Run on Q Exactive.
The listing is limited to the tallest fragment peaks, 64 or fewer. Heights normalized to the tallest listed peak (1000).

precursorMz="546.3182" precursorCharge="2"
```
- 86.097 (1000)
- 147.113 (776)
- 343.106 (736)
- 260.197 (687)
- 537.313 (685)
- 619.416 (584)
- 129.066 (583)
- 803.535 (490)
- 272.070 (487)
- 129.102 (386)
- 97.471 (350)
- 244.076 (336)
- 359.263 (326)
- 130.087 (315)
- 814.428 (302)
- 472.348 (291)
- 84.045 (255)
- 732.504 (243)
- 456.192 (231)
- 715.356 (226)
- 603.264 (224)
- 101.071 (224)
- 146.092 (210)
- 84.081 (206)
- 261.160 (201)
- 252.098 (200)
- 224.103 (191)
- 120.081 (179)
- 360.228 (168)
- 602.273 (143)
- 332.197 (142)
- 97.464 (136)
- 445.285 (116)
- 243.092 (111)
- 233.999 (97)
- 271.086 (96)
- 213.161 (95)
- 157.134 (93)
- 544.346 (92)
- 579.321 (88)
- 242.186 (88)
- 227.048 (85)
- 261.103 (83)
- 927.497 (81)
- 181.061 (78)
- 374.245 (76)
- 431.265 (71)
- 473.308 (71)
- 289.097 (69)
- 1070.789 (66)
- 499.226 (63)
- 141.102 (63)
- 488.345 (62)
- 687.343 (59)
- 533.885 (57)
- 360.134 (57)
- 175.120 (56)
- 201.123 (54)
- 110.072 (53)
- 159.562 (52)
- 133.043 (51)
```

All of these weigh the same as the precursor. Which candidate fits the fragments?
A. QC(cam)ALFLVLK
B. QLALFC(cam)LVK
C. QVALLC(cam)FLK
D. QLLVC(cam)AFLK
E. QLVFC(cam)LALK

Option A. How many b and y ions does each candidate match? 9 for A, 2 for B, 2 for C, 2 for D and 2 for E.

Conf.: firm, 99%
Ions assigned: Imm-Q-NH3 at 84.045, Imm-K-NH3 at 84.081, Imm-L/I at 86.097, a1+ at 101.071, Imm-F at 120.081, y1-H2O+ at 129.102, y1-NH3+ at 130.087, Imm-C(cam) at 133.043, y1+ at 147.113, internal LV at 213.161, y2-H2O+ at 242.186, y2+ at 260.197, a2+ at 261.103, internal LF at 261.160, b2-H2O+ at 271.086, b2-NH3+ at 272.070, b2+ at 289.097, internal ALF at 332.197, b3-NH3+ at 343.106, y3+ at 359.263, b3+ at 360.134, internal FLV at 360.228, internal LFL at 374.245, internal ALFL at 445.285, b4-NH3+ at 456.192, y4+ at 472.348, internal LFLV at 473.308, parent-H2O++ at 537.313, b5-H2O+ at 602.273, b5-NH3+ at 603.264, y5+ at 619.416, b6-H2O+ at 715.356, y6+ at 732.504, y7+ at 803.535, b7-H2O+ at 814.428, b8-H2O+ at 927.497